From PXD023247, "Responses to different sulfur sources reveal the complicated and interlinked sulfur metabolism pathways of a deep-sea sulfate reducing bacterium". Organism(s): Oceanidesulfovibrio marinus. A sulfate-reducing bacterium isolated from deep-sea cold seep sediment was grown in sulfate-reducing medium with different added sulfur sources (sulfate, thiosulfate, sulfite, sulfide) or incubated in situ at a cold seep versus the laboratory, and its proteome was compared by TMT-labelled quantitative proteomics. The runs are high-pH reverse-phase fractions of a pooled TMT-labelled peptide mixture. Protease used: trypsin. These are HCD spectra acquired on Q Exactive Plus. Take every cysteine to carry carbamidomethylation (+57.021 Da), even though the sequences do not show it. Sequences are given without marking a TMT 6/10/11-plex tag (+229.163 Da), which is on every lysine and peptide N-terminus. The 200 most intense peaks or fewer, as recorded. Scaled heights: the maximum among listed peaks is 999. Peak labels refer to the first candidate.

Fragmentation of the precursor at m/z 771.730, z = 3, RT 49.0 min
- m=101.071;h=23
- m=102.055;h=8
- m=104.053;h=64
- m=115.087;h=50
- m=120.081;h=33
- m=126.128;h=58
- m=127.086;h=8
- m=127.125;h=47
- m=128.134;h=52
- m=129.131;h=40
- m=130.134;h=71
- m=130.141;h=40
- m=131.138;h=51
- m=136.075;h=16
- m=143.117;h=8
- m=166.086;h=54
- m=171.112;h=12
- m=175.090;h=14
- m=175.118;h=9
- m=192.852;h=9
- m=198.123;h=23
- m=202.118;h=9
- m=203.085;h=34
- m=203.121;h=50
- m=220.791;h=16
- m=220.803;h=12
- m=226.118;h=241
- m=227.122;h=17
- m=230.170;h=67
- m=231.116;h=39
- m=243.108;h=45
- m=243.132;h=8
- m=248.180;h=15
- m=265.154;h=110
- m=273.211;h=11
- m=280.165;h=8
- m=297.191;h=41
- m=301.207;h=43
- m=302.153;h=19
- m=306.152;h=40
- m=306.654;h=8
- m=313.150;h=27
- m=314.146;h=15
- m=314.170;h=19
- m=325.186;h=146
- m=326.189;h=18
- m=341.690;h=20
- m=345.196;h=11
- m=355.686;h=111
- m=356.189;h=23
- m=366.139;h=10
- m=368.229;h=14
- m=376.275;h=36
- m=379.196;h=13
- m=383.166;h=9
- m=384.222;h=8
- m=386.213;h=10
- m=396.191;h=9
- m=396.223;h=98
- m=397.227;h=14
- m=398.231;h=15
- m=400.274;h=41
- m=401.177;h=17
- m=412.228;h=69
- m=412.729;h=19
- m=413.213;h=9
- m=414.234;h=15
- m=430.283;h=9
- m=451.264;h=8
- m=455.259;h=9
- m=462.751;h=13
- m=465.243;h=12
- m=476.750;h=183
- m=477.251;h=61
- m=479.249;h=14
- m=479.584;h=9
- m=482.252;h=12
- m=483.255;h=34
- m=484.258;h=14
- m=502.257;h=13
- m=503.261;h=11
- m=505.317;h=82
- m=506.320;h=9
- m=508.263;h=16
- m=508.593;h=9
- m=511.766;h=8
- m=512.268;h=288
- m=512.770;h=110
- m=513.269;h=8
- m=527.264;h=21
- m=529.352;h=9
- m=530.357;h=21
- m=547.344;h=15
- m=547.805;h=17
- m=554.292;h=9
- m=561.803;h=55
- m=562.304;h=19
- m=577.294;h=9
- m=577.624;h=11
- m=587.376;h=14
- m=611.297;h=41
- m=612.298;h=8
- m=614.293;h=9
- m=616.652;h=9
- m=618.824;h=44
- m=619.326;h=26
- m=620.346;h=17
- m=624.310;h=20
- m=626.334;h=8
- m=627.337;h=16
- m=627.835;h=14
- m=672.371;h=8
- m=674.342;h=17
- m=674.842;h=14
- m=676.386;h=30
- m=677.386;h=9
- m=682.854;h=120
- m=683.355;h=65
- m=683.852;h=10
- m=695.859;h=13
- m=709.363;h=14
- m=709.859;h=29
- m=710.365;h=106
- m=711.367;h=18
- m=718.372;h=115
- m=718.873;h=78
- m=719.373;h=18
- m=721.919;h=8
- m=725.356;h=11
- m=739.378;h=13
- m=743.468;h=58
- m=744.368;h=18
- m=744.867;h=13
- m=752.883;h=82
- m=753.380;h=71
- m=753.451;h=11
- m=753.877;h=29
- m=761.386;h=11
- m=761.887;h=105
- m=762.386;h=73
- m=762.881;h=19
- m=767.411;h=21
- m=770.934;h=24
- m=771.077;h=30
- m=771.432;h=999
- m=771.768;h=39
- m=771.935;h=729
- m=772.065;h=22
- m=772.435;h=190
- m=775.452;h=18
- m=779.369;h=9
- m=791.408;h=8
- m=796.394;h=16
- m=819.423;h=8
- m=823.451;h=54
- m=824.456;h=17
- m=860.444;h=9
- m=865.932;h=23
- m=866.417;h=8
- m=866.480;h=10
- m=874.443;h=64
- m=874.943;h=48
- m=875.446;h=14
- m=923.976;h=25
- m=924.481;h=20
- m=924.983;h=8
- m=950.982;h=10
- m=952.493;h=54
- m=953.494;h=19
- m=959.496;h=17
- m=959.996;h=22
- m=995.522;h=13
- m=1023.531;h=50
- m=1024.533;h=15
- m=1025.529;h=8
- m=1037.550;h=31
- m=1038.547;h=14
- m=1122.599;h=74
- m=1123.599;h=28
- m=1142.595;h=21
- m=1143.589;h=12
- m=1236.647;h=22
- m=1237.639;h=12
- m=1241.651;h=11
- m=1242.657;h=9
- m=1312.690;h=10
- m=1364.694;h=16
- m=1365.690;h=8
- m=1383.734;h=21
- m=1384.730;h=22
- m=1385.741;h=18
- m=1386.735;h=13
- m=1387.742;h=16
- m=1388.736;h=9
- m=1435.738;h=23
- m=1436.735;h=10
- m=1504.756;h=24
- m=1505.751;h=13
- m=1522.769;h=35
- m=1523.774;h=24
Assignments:
* 166.086 = y1 +F
* 265.154 = y2 +V
* 396.191 = y3 +M
* 791.408 = y7
* 345.196 = b1 +D
* 482.252 = b2 +H
* 611.297 = b3 +E
* 306.152 = b3++
* 710.365 = b4 +V
* 355.686 = b4++
* 823.451 = b5 +I
* 412.228 = b5++
* 952.493 = b6 +E
* 476.750 = b6++
* 1023.531 = b7 +A
* 512.268 = b7++
* 1122.599 = b8 +V
* 561.803 = b8++
* 1236.647 = b9 +N
* 618.824 = b9++
* 1364.694 = b10 +Q
* 682.854 = b10++
* 1435.738 = b11 +A
* 718.372 = b11++
* 1522.769 = b12 +S
* 761.887 = b12++
* 874.443 = b14++ +PQ
* 923.976 = b15++ +V
* 959.496 = b16++ +A
* 674.342 = b10-NH3++
* 709.363 = b11-H2O++
* 709.859 = b11-NH3++
* 1504.756 = b12-H2O
* 752.883 = b12-H2O++
* 865.932 = b14-NH3++
* 950.982 = b16-NH3++
* 143.117 = int AV-CO
* 171.112 = int AV
* 175.090 = int AM-CO
* 198.123 = int PQ-CO
* 203.085 = int AM
* 203.121 = int MV-CO
* 226.118 = int PQ
* 231.116 = int MV
* 243.108 = int NQ
* 243.132 = int IE
* 302.153 = int VAM
* 313.150 = int SPQ
* 314.146 = int NQA
* 314.170 = int IEA
* 325.186 = int PQV
* 396.223 = int PQVA
* 401.177 = int NQAS
* 413.213 = int AVNQ
* 527.264 = int PQVAM
* 626.334 = int PQVAMV
* 101.071 = imm. Q
* 102.055 = imm. E
* 104.053 = imm. M
* 120.081 = imm. F
* 230.170 = tag ion
* 126.128 = reporter
* 127.125 = reporter
* 128.134 = reporter
* 129.131 = reporter
* 130.134 = reporter
* 130.141 = reporter
* 131.138 = reporter
* 227.122 = int PQ 13C
* 306.654 = b3++ 13C
* 326.189 = int PQV 13C
* 356.189 = b4++ 13C
* 397.227 = int PQVA 13C
* 412.729 = b5++ 13C
* 477.251 = b6++ 13C
* 512.770 = b7++ 13C
* 513.269 = b7++ 13C2
* 562.304 = b8++ 13C
* 612.298 = b3 13C
* 619.326 = b9++ 13C
* 674.842 = b10-NH3++ 13C
* 683.355 = b10++ 13C
* 683.852 = b10++ 13C2
* 711.367 = b4 13C
* 718.873 = b11++ 13C
* 719.373 = b11++ 13C2
* 753.380 = b12-H2O++ 13C
* 753.877 = b12-H2O++ 13C2
* 762.386 = b12++ 13C
* 762.881 = b12++ 13C2
* 824.456 = b5 13C
* 874.943 = b14++ 13C
* 875.446 = b14++ 13C2
* 924.481 = b15++ 13C
* 924.983 = b15++ 13C2
* 953.494 = b6 13C
* 959.996 = b16++ 13C
* 1024.533 = b7 13C
* 1025.529 = b7 13C2
* 1123.599 = b8 13C
* 1365.690 = b10 13C
* 1436.735 = b11 13C
* 1505.751 = b12-H2O 13C
* 1523.774 = b12 13C
Proposed sequence: DHEVIEAVNQASPQVAMVF
Estimated probability: 99%
Lower-ranked matches: n/a
Chemical formula: C99[13C]4H162N25[15N]O32S
Calculated monoisotopic mass: 2312.1674 Da
Share of listed intensity explained: 57%
Bonds covered: 17 of 18
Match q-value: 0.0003
Protein's organism: Oceanidesulfovibrio marinus
Precursor neutral mass: 2312.168 Da
Cleavage: one end was not made by the enzyme
Residues the ladder does not order: P13-Q14